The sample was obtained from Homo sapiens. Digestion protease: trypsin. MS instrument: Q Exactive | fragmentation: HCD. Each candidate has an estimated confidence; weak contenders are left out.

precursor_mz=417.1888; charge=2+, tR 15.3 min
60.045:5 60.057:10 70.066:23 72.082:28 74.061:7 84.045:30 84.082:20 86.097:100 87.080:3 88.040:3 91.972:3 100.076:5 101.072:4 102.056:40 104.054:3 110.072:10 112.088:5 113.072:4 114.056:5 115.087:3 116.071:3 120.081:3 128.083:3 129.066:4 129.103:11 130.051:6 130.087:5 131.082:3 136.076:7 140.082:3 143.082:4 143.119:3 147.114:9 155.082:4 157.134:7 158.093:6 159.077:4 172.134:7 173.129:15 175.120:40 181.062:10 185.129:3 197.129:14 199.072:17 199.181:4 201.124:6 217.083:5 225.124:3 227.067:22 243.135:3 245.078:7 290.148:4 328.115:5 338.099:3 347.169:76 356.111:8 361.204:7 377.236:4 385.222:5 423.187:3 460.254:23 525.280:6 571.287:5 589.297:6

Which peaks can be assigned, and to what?
175.120	y1
290.148	y2
347.169	y3
460.254	y4
589.297	y5
245.078	b2
158.093	y1-NH3
571.287	y5-H2O
227.067	b2-H2O
356.111	b3-H2O
102.056	a1
217.083	a2
225.124	int(EL-H2O)
243.135	int(EL)
84.045	imm E-H2O
86.097	imm L/I
88.040	imm D
112.088	imm R-NH3

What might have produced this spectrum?
  EDELGDR, probability 0.99

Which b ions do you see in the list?
b2.

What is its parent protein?
Interleukin-18 (IL18, Q14116), residues 177 to 183.

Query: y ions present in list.
y1, y2, y3, y4 and y5.

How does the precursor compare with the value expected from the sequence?
Computed m/z 417.1854, giving +8.1 ppm error.